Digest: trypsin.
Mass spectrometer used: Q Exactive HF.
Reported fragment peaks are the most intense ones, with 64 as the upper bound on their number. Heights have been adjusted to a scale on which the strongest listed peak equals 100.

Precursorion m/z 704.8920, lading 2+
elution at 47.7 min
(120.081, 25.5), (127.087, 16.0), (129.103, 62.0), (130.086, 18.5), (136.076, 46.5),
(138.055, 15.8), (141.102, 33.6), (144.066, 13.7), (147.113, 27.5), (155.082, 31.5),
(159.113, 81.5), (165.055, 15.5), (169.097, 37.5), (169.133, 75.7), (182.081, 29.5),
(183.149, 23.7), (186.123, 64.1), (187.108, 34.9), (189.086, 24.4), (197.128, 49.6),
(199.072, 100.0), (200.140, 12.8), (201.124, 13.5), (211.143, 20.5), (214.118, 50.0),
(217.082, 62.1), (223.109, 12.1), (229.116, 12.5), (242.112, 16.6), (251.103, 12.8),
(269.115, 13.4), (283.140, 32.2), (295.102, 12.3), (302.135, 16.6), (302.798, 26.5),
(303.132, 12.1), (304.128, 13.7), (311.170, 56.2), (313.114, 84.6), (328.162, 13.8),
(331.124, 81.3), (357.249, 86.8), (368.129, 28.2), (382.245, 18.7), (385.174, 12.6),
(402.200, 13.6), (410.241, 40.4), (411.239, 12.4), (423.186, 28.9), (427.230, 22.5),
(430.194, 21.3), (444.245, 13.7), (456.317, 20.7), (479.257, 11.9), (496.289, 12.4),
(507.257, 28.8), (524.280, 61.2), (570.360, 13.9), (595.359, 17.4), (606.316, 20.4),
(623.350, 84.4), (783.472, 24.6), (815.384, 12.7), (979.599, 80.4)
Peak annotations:
147.113	y1+ +K
357.249	y3+ +PI
456.317	y4+ +V
570.360	y5+ +N
783.472	y7+ +NV
979.599	y9+ +PV
217.082	b2+ +DT
331.124	b3+ +N
430.194	b4+ +V
129.103	y1-H2O+
130.086	y1-NH3+
199.072	b2-H2O+
313.114	b3-H2O+
189.086	a2+
303.132	a3+
402.200	a4+
311.170	int. NVP
328.162	int. NVN
410.241	int. NVPV
427.230	int. VNVN
524.280	int. PVNVN
623.350	int. PVNVNV
Match: DTNVPVNVNVPIK (confidence 0.99)
Modifications: none
Monoisotopic mass: 1407.7722 Da
Matched intensity: 48%
Bonds covered: 8 of 12
Precursor neutral mass: 1407.769 Da
Cleavage: one end was not made by the enzyme
Residues whose order the peaks leave open: D1-T2, P5-V6, N7-V8, P11-I12